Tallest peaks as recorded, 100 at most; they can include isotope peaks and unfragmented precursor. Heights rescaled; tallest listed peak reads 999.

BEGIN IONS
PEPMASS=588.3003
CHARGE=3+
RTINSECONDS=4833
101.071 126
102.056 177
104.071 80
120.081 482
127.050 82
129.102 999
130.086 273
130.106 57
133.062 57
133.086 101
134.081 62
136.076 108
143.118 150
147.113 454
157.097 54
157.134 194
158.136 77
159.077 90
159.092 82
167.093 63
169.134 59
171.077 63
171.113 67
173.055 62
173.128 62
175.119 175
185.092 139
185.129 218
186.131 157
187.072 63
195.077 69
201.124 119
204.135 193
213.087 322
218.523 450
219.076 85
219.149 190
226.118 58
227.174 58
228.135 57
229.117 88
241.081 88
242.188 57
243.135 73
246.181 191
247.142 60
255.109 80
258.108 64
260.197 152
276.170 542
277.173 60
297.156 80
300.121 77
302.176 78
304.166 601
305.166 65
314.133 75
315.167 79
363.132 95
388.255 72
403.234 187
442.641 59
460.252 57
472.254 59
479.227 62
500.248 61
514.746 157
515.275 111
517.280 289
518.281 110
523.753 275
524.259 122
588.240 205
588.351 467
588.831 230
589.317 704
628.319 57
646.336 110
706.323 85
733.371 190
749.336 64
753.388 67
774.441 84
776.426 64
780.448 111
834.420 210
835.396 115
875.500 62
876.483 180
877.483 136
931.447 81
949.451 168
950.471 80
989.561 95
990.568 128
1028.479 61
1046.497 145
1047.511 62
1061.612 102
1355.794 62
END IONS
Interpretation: (+57.02)-VFVGGLSPDTSEEQIK
Confidence: 90%
Modifications: carbamidomethylation on the N-terminus
Molecular formula: C77H123N19O28
Error: +0.3 ppm
Intensity explained: 52%
Organism: Homo sapiens
Observed mass: 1761.879 Da
Explained peaks: 147.113: y1 +K; 260.197: y2 +I; 388.255: y3 +Q; 646.336: y5 +EE; 733.371: y6 +S; 834.420: y7 +T; 949.451: y8 +D; 1046.497: y9 +P; 523.753: y9++; 157.097: b1 +(+57.02)-V; 304.166: b2 +F; 403.234: b3 +V; 460.252: b4 +G; 517.280: b5 +G; 130.086: y1-NH3; 242.188: y2-H2O; 1028.479: y9-H2O; 514.746: y9-H2O++; 129.102: a1; 276.170: a2; 143.118: int GL-CO; 171.113: int GL; 173.128: int LS-CO; 185.092: int SP; 201.124: int LS; 213.087: int PD; 219.149: int FV-CO; 228.135: int GGL; 247.142: int FV; 258.108: int EQ; 300.121: int SPD; 314.133: int PDT; 315.167: int GGLS; 101.071: imm. Q; 102.056: imm. E; 120.081: imm. F; 130.106: a1 isotope; 277.173: a2 isotope; 305.166: b2 isotope; 518.281: b5 isotope; 524.259: y9++ isotope

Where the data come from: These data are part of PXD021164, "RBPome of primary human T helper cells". organism=Homo sapiens. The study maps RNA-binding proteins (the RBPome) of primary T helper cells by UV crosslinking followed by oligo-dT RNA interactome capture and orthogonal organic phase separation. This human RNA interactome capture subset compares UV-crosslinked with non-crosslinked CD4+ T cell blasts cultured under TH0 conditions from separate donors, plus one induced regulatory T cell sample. The sample: material: CD4+ T helper cells (TH0 culture); treatment: UV crosslinking; extract: oligo-dT RNA interactome capture eluate, RNase treated. Digestion of the proteins employed trypsin. The mass spectrometer used was Q Exactive HF, with HCD as the fragmentation method.